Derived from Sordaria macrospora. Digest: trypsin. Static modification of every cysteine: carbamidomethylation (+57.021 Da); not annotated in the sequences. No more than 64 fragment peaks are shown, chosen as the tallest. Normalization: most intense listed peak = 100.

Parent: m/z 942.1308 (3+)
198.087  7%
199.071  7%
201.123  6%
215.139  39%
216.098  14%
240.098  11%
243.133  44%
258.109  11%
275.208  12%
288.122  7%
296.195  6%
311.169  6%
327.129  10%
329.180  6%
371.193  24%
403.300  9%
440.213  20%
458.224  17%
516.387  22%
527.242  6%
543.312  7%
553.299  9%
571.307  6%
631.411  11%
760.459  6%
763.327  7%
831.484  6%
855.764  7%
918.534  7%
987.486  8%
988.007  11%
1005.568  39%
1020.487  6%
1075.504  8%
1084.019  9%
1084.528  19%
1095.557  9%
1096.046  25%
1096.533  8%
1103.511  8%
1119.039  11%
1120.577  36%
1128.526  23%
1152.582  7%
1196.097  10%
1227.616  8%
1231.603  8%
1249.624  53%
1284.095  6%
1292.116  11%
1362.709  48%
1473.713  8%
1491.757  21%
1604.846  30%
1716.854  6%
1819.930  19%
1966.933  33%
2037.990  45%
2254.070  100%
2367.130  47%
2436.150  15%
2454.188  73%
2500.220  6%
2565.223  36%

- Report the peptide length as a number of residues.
  25 residues long.

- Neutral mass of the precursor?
  Mass (neutral) 2823.371 Da, computed as (m/z − 1.00728) × 3.

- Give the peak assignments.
  2254.070 y20
2454.188 y22
1249.624 y11
1362.709 y12
2367.130 y21
2037.990 y18
243.133 b2
215.139 a2
1005.568 y9
1120.577 y10
2565.223 y23-NH3
1966.933 y17
1604.846 y14
371.193 b3
516.387 y4
1491.757 y13
440.213 b4-H2O
1084.528 y19++ 13C
1819.930 y16
458.224 b4
2436.150 y22-H2O
216.098 int. QS
275.208 y2
258.109 int. EQ
631.411 y5
1119.039 y20-NH3++
240.098 int. EQ-H2O
403.300 y3
1084.019 y19++
553.299 b5-H2O
1227.616 y22++
1075.504 y19-NH3++
1231.603 y11-H2O
198.087 int. QS-H2O
918.534 y8
543.312 a5
329.180 int. QSL
311.169 int. QSL-H2O
571.307 b5
201.123 int. SL
831.484 y7
760.459 y6

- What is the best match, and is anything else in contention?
  IEQSLSEAM(+15.99)SQLEIEDSSAEDLKKK
Est. probability: 0.99

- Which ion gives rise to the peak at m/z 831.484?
  The annotation at m/z 831.484 is y7, which stands for the last 7 residues (AEDLKKK), charge 1+.

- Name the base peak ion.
  Identity of m/z 2254.070: y20 - the last 20 residues (SEAMSQLEIEDSSAEDLKKK), charge 1+.

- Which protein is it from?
  non-chaperonin molecular chaperone ATPase (SMACR_04972, A0A8S8ZGD3), residues 660 to 684.